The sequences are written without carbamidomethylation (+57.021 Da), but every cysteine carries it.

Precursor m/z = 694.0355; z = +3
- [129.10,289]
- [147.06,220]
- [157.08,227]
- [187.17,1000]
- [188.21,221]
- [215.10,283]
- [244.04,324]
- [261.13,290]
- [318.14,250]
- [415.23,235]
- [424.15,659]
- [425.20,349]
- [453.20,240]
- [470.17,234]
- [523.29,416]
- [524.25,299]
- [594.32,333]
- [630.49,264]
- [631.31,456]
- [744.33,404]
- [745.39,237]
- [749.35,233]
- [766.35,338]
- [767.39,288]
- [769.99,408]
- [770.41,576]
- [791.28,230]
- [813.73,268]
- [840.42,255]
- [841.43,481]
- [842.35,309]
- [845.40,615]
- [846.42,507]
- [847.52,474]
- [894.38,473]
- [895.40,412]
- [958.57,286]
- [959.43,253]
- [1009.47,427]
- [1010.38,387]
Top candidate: TLSEKSQALIDGAATAVYNK, probability 0.99
Modified residues: none | Molecular formula: C90H150N24O32 | Theoretical neutral mass: 2079.0848 Da | Order taken from the database: T1-L2, S3-A8, G12-A13, A14-T15
Assignments: 147.06: y1 +K | 261.13: y2 +N | 424.15: y3 +Y | 523.29: y4 +V | 594.32: y5 +A | 766.35: y7 +AT | 894.38: y9 +GA | 1009.47: y10 +D | 215.10: b2 +TL | 845.40: b8 | 744.33: b15++ | 129.10: y1-H2O | 749.35: y7-NH3 | 770.41: b16-H2O++ | 187.17: a2 | 958.57: b9 or b19-H2O++

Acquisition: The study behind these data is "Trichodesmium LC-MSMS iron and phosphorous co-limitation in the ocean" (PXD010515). Species sampled: Trichodesmium erythraeum IMS101. Sample details: strain: IMS101. Cleaved with trypsin. For these measurements the instrument was Orbitrap Fusion. MS2 resolution: low (0.5 m/z tolerance).